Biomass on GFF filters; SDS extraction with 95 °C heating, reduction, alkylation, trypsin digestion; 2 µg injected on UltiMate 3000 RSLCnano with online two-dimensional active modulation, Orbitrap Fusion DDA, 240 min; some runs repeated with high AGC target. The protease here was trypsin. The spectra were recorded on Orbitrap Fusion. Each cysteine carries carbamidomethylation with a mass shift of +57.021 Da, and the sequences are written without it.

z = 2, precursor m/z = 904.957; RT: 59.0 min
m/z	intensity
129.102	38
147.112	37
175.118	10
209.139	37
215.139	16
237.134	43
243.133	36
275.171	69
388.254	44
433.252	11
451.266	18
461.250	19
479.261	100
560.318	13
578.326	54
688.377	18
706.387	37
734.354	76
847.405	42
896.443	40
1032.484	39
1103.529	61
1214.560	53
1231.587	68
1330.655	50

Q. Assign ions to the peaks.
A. 479.261: b4; 734.354: y14 2+; 275.171: y3; 1231.587: y12; 1103.529: y11; 578.326: b5; 1214.560: y12-NH3; 1330.655: y13; 388.254: y4; 237.134: int(VH); 847.405: y8; 896.443: parent-NH3 2+; 1032.484: y10; 129.102: y1-H2O; 706.387: b6; 147.112: y1; 209.139: int(VH-CO); 243.133: b2; 461.250: b4-H2O; 451.266: a4; 688.377: b6-H2O; 215.139: a2; 560.318: b5-H2O

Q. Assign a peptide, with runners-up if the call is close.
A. EIVHVQAGQCGNQIGAK - very strong, 99%

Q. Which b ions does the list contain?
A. b2, b4, b5 and b6.

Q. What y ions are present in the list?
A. y1, y3, y4, y8, y10, y11, y12, y13 and y14.

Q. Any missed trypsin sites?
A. No site was missed.